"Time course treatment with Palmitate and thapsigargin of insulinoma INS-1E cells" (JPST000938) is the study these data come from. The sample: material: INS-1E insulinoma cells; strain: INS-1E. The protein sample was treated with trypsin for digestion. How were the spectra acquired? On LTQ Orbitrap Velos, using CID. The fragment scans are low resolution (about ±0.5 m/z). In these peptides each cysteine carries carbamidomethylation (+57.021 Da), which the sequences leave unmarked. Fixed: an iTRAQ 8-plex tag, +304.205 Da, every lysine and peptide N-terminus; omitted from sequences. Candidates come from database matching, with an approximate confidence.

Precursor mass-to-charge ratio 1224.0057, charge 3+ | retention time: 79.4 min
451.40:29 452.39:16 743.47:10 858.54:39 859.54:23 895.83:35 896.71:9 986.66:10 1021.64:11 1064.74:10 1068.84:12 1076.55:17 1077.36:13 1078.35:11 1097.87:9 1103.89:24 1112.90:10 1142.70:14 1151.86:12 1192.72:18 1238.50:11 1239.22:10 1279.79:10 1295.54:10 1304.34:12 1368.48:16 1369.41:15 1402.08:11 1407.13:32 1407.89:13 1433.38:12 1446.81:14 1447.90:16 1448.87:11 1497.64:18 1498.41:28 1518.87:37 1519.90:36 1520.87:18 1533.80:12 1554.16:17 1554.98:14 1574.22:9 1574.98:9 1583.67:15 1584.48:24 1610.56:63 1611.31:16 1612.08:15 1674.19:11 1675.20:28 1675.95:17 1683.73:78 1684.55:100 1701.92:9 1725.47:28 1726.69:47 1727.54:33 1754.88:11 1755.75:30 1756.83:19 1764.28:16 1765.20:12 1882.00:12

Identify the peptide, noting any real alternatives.
FYQDLKDRDVTFSPATIEEELIK (0.99)

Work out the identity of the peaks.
{"y1": 451.40, "b3": 743.47, "b4": 858.54, "b4 iso1": 859.54, "b9++": 895.83, "b11-H2O++": 986.66, "y6": 1064.74, "y16++": 1076.55, "b13-H2O++": 1103.89, "b13++": 1112.90, "b18++": 1368.48, "y19++": 1407.13, "y10": 1446.81, "y10 iso1": 1447.90, "b20++": 1497.64, "b7": 1518.87, "b7 iso1": 1519.90, "y11": 1533.80, "b21++": 1554.16, "b8": 1675.20}